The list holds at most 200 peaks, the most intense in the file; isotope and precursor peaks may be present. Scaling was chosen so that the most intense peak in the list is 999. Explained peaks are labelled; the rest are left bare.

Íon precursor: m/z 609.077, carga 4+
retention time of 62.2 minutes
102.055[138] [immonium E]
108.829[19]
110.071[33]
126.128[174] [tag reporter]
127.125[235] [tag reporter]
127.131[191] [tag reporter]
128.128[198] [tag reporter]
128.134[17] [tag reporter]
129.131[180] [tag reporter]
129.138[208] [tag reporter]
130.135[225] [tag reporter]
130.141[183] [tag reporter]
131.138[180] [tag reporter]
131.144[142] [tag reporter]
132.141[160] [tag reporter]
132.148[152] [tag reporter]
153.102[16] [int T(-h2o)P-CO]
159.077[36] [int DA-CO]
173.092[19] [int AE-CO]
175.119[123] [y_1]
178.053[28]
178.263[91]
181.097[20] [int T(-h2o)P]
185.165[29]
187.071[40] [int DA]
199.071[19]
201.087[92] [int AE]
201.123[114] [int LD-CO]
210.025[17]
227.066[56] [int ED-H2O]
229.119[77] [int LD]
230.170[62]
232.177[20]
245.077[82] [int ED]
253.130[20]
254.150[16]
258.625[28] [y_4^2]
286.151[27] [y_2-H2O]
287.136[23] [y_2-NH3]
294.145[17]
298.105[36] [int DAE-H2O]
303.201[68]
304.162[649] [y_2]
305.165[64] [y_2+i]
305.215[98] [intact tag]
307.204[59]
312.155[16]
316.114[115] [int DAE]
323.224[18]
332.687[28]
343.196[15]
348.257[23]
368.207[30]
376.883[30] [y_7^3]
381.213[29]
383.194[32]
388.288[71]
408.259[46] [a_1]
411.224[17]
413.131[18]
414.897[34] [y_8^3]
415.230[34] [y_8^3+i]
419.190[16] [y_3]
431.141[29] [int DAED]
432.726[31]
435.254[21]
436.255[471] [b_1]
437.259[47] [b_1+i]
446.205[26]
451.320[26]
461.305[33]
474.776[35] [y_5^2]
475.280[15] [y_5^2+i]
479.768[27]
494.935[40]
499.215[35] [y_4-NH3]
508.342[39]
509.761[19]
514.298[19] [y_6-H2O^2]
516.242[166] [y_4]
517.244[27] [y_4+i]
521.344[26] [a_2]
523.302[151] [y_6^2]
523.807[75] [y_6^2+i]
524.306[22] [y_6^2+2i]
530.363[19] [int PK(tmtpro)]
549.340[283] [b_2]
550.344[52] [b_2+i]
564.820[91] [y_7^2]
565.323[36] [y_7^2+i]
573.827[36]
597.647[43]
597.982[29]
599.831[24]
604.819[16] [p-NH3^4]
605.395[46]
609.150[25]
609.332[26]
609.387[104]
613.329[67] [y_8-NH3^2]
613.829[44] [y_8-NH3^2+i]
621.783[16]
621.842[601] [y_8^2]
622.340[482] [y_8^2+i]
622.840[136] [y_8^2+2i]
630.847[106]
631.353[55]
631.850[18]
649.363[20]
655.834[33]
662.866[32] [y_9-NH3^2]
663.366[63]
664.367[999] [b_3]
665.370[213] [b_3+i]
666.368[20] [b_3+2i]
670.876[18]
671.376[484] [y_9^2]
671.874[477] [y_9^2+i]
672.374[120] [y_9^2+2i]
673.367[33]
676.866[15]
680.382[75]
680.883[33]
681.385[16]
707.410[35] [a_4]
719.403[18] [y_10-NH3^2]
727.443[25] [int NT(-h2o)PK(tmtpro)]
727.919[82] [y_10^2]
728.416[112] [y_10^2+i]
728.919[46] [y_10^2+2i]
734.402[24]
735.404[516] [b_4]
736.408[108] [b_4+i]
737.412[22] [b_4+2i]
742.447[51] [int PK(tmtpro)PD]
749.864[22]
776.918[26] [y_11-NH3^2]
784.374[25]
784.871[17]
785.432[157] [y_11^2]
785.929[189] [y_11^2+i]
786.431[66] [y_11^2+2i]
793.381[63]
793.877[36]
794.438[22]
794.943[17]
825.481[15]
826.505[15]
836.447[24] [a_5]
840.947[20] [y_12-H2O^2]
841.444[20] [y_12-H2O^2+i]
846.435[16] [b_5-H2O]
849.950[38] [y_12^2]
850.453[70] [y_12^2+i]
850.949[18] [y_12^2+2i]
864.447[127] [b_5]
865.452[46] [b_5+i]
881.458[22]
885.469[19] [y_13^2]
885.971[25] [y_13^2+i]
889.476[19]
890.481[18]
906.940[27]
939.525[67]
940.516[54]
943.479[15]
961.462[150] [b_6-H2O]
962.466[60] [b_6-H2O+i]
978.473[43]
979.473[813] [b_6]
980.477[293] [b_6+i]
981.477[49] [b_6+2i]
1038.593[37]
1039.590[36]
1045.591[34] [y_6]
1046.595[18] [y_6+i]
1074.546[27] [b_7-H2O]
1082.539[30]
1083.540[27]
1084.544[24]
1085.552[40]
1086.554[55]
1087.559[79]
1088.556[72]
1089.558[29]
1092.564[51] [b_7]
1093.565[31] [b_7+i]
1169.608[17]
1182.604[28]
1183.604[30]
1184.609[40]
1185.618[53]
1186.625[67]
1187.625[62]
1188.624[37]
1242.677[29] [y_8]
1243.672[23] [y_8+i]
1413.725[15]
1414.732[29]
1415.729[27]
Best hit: (tmtpro)-MLDAEDIVNT(-h2o)PK(tmtpro)PDER [90%]
Modifications: a TMTpro tag on the N-terminus, dehydration on T10 and a TMTpro tag on K12
Monoisotopic mass: 2432.2867 Da
Source protein: Alpha-actinin-2 (Actn2, Q9JI91)
Location: 228-243
Organism: Mus musculus
Observed mass: 2432.279 Da
Order not fixed by the main ion series: none

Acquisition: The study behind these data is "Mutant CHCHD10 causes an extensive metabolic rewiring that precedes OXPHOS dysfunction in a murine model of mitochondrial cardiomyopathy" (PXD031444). Species: Mus musculus. Conditions of this sample: material: heart. Digestion was done with trypsin. Instrument: Orbitrap Fusion Lumos; fragmentation: HCD.